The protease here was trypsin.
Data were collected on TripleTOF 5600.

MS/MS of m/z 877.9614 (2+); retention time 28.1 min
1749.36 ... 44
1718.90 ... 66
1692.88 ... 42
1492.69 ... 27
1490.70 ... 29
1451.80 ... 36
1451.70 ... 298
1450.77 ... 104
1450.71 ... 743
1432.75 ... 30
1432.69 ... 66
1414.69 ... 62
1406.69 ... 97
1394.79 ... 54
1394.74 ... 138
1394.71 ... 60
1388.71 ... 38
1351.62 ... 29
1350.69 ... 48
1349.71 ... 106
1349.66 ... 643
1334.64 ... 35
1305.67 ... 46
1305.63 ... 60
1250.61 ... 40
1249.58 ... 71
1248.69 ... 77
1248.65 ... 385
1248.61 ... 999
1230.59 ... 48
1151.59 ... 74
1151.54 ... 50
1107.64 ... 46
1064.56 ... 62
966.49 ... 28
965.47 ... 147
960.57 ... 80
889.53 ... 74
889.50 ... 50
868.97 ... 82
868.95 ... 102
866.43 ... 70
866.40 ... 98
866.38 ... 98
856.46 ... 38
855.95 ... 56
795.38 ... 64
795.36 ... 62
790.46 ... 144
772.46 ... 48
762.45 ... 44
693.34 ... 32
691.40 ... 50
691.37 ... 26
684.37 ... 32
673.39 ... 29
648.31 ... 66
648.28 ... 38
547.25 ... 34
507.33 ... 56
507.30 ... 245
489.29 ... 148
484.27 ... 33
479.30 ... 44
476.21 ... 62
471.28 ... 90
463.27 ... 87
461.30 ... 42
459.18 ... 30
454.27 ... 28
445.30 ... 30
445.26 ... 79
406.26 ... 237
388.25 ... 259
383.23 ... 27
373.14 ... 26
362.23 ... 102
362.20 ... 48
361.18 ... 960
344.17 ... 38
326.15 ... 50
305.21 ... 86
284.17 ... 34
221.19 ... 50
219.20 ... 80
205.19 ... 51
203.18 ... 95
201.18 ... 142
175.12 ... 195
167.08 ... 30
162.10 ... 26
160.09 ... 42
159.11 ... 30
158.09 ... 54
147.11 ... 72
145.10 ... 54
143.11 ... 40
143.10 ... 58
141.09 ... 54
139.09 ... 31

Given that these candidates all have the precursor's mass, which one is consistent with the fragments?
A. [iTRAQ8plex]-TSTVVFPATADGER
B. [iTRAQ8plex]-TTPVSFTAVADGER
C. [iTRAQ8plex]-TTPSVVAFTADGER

C, peptide [iTRAQ8plex]-TTPSVVAFTADGER.

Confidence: 99%
Explained peaks: 158.09 is y1-NH3; 175.12 is y1; 305.21 is whole tag; 361.18 is y3; 383.23 is int(PSVV); 406.26 is b1; 459.18 is y4-NH3; 476.21 is y4; 479.30 is a2; 489.29 is b2-H2O; 507.30 is b2; 547.25 is y5; 648.28 is y6; 673.39 is b4-H2O; 691.40 is b4; 772.46 is b5-H2O; 790.46 is b5; 795.36 is y7; 866.40 is y8; 868.97 is precursor-H2O++; 889.53 is b6; 960.57 is b7; 965.47 is y9; 1064.56 is y10; 1107.64 is b8; 1151.59 is y11; 1230.59 is y12-H2O; 1248.61 is y12; 1349.66 is y13; 1394.74 is b11